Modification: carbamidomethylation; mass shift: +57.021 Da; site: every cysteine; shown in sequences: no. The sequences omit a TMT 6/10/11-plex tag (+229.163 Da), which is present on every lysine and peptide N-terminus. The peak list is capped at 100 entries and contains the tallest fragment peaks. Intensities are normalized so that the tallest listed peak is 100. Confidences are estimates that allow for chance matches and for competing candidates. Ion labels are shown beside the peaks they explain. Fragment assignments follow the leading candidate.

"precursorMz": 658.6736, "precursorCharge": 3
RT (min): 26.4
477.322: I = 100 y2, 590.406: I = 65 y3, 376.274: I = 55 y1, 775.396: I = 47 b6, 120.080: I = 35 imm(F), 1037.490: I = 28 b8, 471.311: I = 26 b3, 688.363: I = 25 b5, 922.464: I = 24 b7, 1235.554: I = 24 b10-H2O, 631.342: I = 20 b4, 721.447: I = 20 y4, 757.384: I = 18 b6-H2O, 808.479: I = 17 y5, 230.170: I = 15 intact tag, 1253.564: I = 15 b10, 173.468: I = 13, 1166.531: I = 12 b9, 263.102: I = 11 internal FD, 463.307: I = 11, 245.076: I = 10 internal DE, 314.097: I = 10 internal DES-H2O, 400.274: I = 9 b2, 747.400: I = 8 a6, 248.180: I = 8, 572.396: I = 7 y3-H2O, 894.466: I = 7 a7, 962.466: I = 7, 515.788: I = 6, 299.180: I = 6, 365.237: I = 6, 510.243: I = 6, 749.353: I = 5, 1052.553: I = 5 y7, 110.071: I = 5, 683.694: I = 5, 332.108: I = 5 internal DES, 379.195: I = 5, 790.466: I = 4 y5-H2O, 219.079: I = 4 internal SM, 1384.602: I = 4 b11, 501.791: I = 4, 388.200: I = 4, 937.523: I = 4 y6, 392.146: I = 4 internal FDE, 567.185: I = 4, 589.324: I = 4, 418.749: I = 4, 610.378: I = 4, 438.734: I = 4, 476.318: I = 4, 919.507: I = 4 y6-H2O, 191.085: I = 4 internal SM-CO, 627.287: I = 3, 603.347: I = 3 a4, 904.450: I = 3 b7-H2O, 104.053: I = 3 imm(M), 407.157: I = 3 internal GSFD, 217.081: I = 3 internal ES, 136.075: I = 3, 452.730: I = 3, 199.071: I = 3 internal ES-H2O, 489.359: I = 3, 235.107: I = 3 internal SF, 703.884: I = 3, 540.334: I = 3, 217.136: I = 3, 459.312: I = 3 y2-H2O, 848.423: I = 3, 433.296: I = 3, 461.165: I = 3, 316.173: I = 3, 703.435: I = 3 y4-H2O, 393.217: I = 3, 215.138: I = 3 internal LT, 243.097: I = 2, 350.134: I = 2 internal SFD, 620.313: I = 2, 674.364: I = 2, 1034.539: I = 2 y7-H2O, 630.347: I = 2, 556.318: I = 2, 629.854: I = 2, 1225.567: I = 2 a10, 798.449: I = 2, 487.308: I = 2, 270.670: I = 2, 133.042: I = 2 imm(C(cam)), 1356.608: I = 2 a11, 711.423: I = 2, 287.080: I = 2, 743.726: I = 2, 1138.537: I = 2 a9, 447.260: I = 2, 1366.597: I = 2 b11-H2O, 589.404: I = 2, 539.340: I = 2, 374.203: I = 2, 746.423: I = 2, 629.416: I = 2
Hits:
1. GLACGSFDESMLTK - 99%
PTMs: only the fixed ones; Calculated mass: 1973.0004 Da; Error: -0.7 ppm; Bond coverage: 12 of 13; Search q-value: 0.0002; Order not shown by the fragments: G1-L2

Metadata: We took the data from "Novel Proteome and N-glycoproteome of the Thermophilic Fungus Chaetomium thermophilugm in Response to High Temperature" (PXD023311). The material is from Thermochaetoides thermophila. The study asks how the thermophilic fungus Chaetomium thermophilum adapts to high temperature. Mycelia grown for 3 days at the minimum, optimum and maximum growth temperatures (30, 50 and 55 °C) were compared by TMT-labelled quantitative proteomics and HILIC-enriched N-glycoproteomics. Cleaved with trypsin. Spectra were recorded on Q Exactive Plus using HCD fragmentation.